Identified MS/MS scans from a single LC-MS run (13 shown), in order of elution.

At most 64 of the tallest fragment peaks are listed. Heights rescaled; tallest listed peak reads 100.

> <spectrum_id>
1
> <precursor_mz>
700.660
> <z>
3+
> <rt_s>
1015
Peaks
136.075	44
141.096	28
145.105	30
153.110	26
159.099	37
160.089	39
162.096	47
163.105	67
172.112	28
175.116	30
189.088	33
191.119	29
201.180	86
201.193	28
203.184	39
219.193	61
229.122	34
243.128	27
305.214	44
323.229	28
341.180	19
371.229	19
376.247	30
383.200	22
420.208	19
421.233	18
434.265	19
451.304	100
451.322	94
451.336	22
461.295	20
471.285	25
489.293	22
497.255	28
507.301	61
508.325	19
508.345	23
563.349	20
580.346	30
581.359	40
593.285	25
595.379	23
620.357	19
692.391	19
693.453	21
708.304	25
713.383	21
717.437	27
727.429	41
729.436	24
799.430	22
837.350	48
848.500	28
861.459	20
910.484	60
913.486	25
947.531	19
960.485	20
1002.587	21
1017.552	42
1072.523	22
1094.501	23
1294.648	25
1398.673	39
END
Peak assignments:
* 175.116 = y1
* 708.304 = y6
* 837.350 = y7
* 507.301 = b2
* 717.437 = b4
* 848.500 = b5
* 489.293 = b2-18
* 305.214 = tag ion
Peptide: [iTRAQ8plex]-TTPLMVDNSEDAESMR
Confidence: 0.90
Matched intensity: 14% | Stretches of unproven order: T1-T2, P3-L4, V6-S9, D11-M15

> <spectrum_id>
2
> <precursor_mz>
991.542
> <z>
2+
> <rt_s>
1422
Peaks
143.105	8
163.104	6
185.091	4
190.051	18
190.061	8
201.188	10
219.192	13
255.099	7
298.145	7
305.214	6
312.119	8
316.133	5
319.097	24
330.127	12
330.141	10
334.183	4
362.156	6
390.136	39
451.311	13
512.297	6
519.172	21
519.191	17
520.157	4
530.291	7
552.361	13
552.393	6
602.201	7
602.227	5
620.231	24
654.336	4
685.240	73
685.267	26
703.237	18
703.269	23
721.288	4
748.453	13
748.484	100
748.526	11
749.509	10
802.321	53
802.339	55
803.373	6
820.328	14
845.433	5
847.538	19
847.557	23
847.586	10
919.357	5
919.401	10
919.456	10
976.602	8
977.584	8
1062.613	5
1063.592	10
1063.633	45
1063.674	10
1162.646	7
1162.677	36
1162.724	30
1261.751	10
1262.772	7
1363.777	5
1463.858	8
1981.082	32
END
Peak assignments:
* 451.311 = y1
* 552.361 = y2
* 748.484 = y4
* 847.557 = y5
* 976.602 = y6
* 1063.633 = y7
* 1162.677 = y8
* 1261.751 = y9
* 1463.858 = y11
* 190.051 = b1
* 319.097 = b2
* 390.136 = b3
* 519.172 = b4
* 620.231 = b5
* 820.328 = b7
* 919.401 = b8
* 602.201 = b5-18
* 703.269 = b6-18
* 802.321 = b7-18
* 312.119 = internal-EAE-18
* 330.127 = internal-EAE
Peptide: [Acetyl]-M[Oxidation]EAETTVVSEVPVTK[iTRAQ8plex]
Confidence: 0.99
Matched intensity: 49% | Stretches of unproven order: P12-V13

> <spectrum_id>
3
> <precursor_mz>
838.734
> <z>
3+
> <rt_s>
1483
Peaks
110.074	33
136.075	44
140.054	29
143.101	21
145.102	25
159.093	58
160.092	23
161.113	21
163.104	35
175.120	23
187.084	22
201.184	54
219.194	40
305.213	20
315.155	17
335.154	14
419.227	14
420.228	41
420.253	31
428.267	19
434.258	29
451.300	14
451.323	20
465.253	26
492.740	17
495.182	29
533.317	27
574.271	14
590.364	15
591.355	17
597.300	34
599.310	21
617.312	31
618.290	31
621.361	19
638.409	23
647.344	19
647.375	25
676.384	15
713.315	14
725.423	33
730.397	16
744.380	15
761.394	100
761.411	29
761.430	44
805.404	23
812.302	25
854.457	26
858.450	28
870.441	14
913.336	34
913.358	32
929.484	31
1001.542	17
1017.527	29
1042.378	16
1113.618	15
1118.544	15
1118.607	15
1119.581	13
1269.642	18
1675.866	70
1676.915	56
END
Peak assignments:
* 175.120 = y1
* 335.154 = y2
* 495.182 = y3
* 812.302 = y6
* 913.358 = y7
* 533.317 = b2
* 647.375 = b3
* 761.411 = b4
* 858.450 = b5
* 929.484 = b6
* 1113.618 = b8
* 744.380 = b4-17
* 159.093 = imm W
* 305.213 = tag ion
Peptide: [iTRAQ8plex]-DLNNPAALSSWQTTTDC[Carbamidomethyl]C[Carbamidomethyl]R
Confidence: 0.99
Matched intensity: 21% | Stretches of unproven order: D1-L2, A7-L8, S9-Q12, T14-D16

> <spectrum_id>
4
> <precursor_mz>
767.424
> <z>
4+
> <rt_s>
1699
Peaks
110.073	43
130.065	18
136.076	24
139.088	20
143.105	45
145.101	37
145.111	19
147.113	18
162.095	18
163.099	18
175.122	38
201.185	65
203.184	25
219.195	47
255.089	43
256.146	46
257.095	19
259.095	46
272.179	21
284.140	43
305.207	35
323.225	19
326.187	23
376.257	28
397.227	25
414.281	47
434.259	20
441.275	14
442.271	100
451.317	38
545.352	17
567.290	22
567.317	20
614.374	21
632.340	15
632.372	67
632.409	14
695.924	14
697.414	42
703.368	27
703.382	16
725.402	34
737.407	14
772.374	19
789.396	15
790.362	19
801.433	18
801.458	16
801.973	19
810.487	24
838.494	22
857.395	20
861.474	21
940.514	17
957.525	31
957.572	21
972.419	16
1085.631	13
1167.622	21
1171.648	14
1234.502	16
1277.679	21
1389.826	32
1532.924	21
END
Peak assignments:
* 175.122 = y1
* 632.372 = y6
* 957.525 = y9
* 1389.826 = y10
* 801.458 = y12^2+
* 1171.648 = y19^2+
* 442.271 = b1
* 725.402 = b3
* 838.494 = b4
* 1167.622 = b7
* 614.374 = y6-18
* 940.514 = y9-17
* 414.281 = a1
* 697.414 = a3
* 810.487 = a4
* 110.073 = imm H
Peptide: [iTRAQ8plex]-HPWIVDDNIAPDK[iTRAQ8plex]PLDSAVLSR
Confidence: 0.90
Matched intensity: 33% | Stretches of unproven order: P2-W3, V5-D7, N8-A10, P11-D12, P14-D16, S17-S21

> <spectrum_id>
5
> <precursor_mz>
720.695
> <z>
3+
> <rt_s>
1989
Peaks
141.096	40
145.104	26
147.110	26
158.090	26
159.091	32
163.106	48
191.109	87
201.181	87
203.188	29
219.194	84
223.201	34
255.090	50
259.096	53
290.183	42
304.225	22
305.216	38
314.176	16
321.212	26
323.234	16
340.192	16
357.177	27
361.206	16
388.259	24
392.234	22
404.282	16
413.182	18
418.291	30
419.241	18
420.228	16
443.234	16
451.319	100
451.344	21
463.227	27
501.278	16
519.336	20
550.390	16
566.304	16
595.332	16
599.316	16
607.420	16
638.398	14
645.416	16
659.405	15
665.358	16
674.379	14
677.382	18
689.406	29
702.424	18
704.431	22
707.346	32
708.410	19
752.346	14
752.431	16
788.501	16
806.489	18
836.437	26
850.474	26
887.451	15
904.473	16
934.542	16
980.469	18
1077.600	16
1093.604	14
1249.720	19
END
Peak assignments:
* 463.227 = y4
* 707.346 = y6
* 418.291 = b1
* 519.336 = b2
* 806.489 = b5
* 934.542 = b7
* 158.090 = y1-17
* 689.406 = b4-18
Peptide: [iTRAQ8plex]-LTSTVAGEENFMLSSNR
Confidence: 0.90
Matched intensity: 12% | Stretches of unproven order: S3-V5, A6-G7, E8-F11, M12-L13, S14-R17

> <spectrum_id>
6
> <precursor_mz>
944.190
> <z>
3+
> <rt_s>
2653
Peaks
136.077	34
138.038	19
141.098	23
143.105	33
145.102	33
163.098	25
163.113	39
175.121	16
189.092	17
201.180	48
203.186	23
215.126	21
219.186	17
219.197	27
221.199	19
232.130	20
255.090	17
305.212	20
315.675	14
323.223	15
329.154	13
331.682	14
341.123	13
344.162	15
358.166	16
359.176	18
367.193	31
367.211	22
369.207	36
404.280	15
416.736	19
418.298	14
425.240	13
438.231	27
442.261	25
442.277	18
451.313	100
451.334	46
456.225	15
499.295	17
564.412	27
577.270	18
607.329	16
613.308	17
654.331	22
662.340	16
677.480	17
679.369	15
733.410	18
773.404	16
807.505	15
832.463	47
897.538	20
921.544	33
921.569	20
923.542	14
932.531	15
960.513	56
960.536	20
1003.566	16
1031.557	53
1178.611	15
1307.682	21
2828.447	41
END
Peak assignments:
* 451.313 = y1
* 564.412 = y2
* 677.480 = y3
* 921.544 = y5
* 442.277 = b1
* 499.295 = b2
* 331.682 = b3^2+
* 832.463 = b5
* 416.736 = b5^2+
* 960.513 = b6
* 1031.557 = b7
* 1178.611 = b8
* 1307.682 = b9
* 654.331 = b9^2+
* 932.531 = a6
* 1003.566 = a7
* 136.077 = imm Y
* 305.212 = tag ion
Peptide: [iTRAQ8plex]-HGYAVQAFEISDSSIDELLK[iTRAQ8plex]
Confidence: 0.99
Matched intensity: 35% | Protein: Ketose-bisphosphate aldolase class-II family protein (DS421_19g645800, A0A6B9V6H0) | Location: 26-45 | Stretches of unproven order: A4-V5, I10-I15, D16-E17

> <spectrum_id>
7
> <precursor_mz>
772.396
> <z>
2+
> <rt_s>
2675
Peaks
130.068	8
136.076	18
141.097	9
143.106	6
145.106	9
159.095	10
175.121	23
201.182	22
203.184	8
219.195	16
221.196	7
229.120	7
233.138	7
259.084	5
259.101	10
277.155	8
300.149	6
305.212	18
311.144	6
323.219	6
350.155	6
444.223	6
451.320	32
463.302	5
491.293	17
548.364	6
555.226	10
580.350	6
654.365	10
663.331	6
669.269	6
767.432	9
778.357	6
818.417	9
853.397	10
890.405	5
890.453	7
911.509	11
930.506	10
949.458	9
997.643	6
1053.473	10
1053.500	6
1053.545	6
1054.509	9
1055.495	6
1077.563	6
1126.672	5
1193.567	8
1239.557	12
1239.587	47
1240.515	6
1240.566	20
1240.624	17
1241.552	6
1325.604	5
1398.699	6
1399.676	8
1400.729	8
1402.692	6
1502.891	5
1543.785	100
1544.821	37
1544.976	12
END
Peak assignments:
* 175.121 = y1
* 890.453 = y6
* 1053.500 = y7
* 491.293 = b1
* 654.365 = b2
* 767.432 = b3
* 930.506 = b4
* 1077.563 = b5
* 1240.624 = b6
* 463.302 = a1
* 1543.785 = prec
* 136.076 = imm Y
* 305.212 = tag ion
Peptide: [iTRAQ8plex]-WYLYFYER
Confidence: 0.99
Matched intensity: 33% | Stretches of unproven order: none

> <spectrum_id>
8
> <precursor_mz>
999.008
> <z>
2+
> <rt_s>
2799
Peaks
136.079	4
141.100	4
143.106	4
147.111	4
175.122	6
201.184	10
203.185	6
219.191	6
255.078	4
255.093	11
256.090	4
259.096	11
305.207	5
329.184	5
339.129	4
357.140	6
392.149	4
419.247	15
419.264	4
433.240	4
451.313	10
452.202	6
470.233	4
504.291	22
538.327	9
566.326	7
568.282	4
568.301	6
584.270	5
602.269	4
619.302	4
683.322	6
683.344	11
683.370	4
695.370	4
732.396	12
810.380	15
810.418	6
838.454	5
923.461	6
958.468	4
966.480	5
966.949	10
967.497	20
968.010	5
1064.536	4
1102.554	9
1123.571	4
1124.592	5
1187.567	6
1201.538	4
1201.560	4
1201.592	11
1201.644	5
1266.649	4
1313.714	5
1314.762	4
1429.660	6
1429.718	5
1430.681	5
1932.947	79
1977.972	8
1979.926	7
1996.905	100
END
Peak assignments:
* 175.122 = y1
* 568.282 = y4
* 683.322 = y5
* 1187.567 = y9
* 419.247 = b1
* 566.326 = b2
* 695.370 = b3
* 810.380 = b4
* 923.461 = b5
* 1201.560 = b7
* 1429.660 = b9
* 452.202 = y3-17
* 504.291 = y4-64
* 732.396 = y6-64
* 1123.571 = y9-64
* 538.327 = a2
Peptide: [iTRAQ8plex]-NFEDIYDLDVFM[Oxidation]R
Confidence: 0.99
Matched intensity: 22% | Stretches of unproven order: Y6-D7, V10-M12

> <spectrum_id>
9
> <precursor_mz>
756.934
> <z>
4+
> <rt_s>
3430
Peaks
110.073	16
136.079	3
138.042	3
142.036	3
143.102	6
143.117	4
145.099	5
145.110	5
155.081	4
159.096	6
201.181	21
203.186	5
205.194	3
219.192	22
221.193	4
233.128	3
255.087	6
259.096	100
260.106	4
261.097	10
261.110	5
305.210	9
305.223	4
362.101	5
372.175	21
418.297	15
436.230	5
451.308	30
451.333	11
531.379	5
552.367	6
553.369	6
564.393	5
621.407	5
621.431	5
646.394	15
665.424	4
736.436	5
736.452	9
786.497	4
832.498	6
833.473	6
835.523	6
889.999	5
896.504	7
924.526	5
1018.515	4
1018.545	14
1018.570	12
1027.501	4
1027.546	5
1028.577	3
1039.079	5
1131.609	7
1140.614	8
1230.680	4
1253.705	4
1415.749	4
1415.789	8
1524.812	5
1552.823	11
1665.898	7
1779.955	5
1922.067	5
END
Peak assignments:
* 564.393 = y2
* 621.431 = y3
* 736.452 = y4
* 835.523 = y5
* 418.297 = b1
* 531.379 = b2
* 832.498 = b4
* 1018.545 = b6
* 1230.680 = b8
* 1415.789 = b10
* 1552.823 = b11
* 1665.898 = b12
* 833.473 = b12^2+
* 889.999 = b13^2+
* 1039.079 = b17^2+
* 924.526 = b14-18^2+
* 436.230 = internal-NAHI
* 110.073 = imm H
* 305.210 = tag ion
Peptide: [iTRAQ8plex]-ILDWADIVNAHIISGPGIVDGLK[iTRAQ8plex]
Confidence: 0.99
Matched intensity: 26% | Stretches of unproven order: D3-W4, A5-D6, I7-V8, N9-A10, S14-G17, L22-K23

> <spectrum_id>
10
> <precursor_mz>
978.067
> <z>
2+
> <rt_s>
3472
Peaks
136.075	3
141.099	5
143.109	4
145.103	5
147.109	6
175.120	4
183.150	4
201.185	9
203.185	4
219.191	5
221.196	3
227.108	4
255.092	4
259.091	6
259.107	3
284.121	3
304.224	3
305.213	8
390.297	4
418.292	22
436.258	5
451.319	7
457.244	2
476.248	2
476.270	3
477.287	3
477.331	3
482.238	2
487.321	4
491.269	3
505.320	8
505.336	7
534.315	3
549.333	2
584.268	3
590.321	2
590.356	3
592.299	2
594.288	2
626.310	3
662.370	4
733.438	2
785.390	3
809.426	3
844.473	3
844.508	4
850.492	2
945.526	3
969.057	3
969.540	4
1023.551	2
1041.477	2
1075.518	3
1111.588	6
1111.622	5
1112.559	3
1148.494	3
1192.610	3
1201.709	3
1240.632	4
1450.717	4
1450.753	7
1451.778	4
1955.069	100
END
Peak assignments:
* 175.120 = y1
* 1111.588 = y9
* 1240.632 = y10
* 1450.753 = y12
* 418.292 = b1
* 505.336 = b2
* 844.508 = b5
* 1201.709 = b8
* 487.321 = b2-18
* 390.297 = a1
* 477.331 = a2
* 969.057 = prec-18^2+
* 969.540 = prec-17^2+
* 305.213 = tag ion
Peptide: [iTRAQ8plex]-ISPIEPFLFGFVER
Confidence: 0.90
Matched intensity: 23% | Protein: Transcription factor IIIC 90kDa subunit N-terminal domain-containing protein (Ahy_A02g007696, A0A445EDD6) | Location: 221-234 | Stretches of unproven order: P3-I4, P6-L8, F9-E13

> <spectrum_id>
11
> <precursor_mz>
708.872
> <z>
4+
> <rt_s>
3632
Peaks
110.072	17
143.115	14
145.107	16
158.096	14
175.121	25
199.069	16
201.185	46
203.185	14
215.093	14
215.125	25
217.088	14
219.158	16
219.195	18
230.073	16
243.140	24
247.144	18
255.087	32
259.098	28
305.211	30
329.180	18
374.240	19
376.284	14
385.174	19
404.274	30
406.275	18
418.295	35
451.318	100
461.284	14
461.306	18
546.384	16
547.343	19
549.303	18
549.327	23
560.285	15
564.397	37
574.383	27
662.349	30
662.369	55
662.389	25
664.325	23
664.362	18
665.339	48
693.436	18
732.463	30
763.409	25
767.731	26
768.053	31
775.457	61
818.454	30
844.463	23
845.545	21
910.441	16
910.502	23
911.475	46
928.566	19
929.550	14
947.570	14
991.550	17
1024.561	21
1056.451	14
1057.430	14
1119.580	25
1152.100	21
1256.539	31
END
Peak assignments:
* 451.318 = y1
* 564.397 = y2
* 693.436 = y3
* 418.295 = b1
* 547.343 = b2
* 662.369 = b3
* 775.457 = b4
* 1119.580 = b7
* 844.463 = b5-18
* 305.211 = tag ion
Peptide: [iTRAQ8plex]-IEDISEQLESFVESTQELK[iTRAQ8plex]
Confidence: 0.90
Matched intensity: 26% | Stretches of unproven order: S5-Q7, L8-Q16

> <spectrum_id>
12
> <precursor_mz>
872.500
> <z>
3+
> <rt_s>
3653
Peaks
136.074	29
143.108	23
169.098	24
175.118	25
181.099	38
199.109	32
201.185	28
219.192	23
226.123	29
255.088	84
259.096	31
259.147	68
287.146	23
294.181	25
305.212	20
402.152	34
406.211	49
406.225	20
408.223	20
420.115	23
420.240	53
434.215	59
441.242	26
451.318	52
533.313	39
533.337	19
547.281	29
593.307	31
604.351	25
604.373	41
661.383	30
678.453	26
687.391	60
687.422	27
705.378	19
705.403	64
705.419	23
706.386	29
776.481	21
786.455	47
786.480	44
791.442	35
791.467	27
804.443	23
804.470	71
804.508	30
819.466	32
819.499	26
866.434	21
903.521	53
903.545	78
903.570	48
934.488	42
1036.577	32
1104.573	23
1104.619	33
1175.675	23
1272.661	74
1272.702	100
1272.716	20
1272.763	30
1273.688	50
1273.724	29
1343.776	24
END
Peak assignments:
* 175.118 = y1
* 593.307 = y5
* 706.386 = y6
* 819.466 = y7
* 934.488 = y8
* 1104.619 = y10
* 1272.702 = y12
* 420.240 = b1
* 604.351 = b3
* 705.403 = b4
* 804.470 = b5
* 903.545 = b6
* 1343.776 = b10
* 687.391 = b4-18
* 786.455 = b5-18
* 776.481 = a5
* 305.212 = tag ion
Peptide: [iTRAQ8plex]-DLATVVPTLEPAGLDLLSSMLR
Confidence: 0.99
Matched intensity: 32% | Stretches of unproven order: L2-A3, P7-E10, P11-A12, G13-L14, S18-L21

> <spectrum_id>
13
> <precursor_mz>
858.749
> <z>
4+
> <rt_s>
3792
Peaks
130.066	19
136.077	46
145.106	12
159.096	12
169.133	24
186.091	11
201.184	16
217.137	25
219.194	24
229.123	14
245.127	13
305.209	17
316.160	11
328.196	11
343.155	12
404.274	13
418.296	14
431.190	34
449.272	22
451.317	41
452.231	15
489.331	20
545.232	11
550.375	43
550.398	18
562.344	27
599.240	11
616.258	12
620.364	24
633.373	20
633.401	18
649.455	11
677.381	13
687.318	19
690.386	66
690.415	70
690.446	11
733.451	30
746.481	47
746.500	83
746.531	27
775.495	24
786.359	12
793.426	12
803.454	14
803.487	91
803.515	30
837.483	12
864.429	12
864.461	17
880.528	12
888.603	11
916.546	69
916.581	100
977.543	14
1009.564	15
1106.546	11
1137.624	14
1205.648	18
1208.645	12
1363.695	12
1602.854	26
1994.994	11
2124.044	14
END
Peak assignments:
* 451.317 = y1
* 649.455 = y3
* 746.500 = y4
* 449.272 = b2
* 562.344 = b3
* 690.415 = b5
* 803.487 = b6
* 916.581 = b7
* 1602.854 = b14
* 775.495 = a6
* 431.190 = internal-PFAD
* 305.209 = tag ion
Peptide: [iTRAQ8plex]-GSLAGLLPFADANAVVLDMANEVLPVVK[iTRAQ8plex]
Confidence: 0.90
Matched intensity: 35% | Protein: Uncharacterized protein (Ahy_A01g004804, A0A445EXA4) | Location: 626-653 | Stretches of unproven order: G1-S2, A4-G5, P8-A14, V15-L24

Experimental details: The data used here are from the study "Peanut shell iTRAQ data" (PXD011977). The sample under study is from Arachis hypogaea. Experimental condition: run type: fraction series; material: shell; extract: high-pH reversed-phase peptide fraction; itraq channels: mixed treatment conditions. The protease here was trypsin. The instrument in this experiment was TripleTOF 5600.